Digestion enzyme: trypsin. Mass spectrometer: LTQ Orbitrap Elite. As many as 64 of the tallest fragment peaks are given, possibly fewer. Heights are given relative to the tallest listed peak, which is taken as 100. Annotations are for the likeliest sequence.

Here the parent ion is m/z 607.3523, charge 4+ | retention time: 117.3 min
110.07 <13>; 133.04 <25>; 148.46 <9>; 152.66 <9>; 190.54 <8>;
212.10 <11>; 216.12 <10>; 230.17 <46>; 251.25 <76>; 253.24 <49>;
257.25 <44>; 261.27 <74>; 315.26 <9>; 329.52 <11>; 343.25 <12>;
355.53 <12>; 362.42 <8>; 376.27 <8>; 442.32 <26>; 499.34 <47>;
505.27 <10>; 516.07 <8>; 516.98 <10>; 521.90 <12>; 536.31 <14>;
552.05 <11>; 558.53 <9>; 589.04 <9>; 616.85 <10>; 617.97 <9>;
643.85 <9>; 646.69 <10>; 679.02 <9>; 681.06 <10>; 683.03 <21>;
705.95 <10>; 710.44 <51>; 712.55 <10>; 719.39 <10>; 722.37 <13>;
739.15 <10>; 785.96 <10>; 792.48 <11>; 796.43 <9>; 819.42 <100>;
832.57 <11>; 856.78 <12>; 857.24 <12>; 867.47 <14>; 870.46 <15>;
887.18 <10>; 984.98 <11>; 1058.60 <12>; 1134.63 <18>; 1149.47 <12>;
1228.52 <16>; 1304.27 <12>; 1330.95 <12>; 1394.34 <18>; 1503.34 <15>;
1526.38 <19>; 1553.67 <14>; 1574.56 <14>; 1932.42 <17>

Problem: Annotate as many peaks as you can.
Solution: 376.27 = y1; 536.31 = y2; 722.37 = y4; 819.42 = y5; 343.25 = b1; 442.32 = b2; 499.34 = b3; 710.44 = b5; 870.46 = b6; 315.26 = a1; 133.04 = imm. C(cam); 230.17 = tag ion

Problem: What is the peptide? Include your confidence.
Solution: (tmt)-LVGPNC(cam)PGIIK(tmt)PGEC(cam)K(tmt)
Confidence: near certain, 99%

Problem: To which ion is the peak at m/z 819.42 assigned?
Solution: m/z 819.42: y5, the last 5 residues (PGECK), charge 1+.

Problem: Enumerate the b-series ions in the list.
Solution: b1, b2, b3, b5 and b6.